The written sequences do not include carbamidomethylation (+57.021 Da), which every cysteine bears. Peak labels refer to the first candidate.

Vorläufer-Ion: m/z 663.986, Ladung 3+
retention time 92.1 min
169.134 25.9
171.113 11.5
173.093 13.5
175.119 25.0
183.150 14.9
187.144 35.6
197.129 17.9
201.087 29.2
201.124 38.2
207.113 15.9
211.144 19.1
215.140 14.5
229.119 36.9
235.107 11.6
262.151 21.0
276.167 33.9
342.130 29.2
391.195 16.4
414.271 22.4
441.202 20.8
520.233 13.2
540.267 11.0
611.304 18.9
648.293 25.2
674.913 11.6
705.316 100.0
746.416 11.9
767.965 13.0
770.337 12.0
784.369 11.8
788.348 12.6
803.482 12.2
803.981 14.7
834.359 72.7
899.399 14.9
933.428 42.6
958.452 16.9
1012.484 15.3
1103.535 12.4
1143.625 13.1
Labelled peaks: 171.113 = internal VA, 173.093 = a2, 175.119 = y1, 201.087 = b2, 201.124 = internal VE-CO, 229.119 = internal VE, 262.151 = y2, 342.130 = internal PED, 391.195 = y3, 441.202 = internal PEDV, 520.233 = y4, 540.267 = internal PEDVV, 611.304 = internal PEDVVA, 648.293 = y6, 705.316 = y7, 770.337 = b7-H2O, 788.348 = b7, 834.359 = y8, 933.428 = y9, 958.452 = b9, 1103.535 = y11
Proposed sequence: EAFPEDVVAVVEGGAEESR
Assignment confidence: 0.99
Elemental formula: C85H132N22O33
Bonds covered: 12 of 18
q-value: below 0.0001
Taxon: Myxococcus xanthus
Precursor neutral mass: 1988.936 Da
Stretches of unproven order: E1-A2, F3-V7, G14-A15

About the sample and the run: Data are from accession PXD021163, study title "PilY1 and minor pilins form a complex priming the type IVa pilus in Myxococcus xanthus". Derived from Myxococcus xanthus DK 1622. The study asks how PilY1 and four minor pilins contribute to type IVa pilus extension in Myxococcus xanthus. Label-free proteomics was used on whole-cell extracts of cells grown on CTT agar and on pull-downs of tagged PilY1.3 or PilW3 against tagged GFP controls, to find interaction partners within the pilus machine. Sample conditions: strain: DK1622 derivative. Proteins were subjected to digestion with trypsin. Acquired on Q Exactive.